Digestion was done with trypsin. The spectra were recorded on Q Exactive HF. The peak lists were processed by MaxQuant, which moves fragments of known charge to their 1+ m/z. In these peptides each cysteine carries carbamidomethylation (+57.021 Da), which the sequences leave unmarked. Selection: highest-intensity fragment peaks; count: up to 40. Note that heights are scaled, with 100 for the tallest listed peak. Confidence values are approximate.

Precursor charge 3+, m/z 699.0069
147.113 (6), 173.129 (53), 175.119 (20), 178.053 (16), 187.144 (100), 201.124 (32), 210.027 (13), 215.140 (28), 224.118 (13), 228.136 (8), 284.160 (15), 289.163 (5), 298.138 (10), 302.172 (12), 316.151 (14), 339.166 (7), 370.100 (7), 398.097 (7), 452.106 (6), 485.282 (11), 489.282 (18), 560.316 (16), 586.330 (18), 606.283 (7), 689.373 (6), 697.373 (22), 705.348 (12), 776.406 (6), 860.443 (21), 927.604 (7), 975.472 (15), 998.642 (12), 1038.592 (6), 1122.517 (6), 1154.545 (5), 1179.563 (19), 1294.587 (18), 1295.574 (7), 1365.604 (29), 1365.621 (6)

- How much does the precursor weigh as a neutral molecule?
  First m/z − 1.00728, then × 3: 2093.999 Da.

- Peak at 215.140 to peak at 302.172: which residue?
  The residue mass of serine (S) is 87.032, which matches the gap of 87.032.

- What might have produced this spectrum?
  TISIDSLADGFDYHASINR
Match confidence: secure

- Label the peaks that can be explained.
  187.144 [a2], 173.129 [IS-28 internal], 201.124 [IS internal], 215.140 [b2], 697.373 [y6], 860.443 [y7], 175.119 [y1], 1179.563 [y10], 1294.587 [y11], 489.282 [y4], 560.316 [y5], 975.472 [y8], 284.160 [b3-18], 316.151 [SID internal], 302.172 [b3], 298.138 [SID-18 internal], 228.136 [IN internal], 1365.621 [y12], 289.163 [y2]

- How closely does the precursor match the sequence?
  Error -1.4 ppm vs. calculated m/z 699.0079.

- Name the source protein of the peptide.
  Ribosome-associated complex subunit SSZ1 (SSZ1, P38788, Saccharomyces cerevisiae), residues 280 to 298.

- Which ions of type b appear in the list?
  b2 and b3.

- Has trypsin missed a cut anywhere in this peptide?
  The peptide contains none.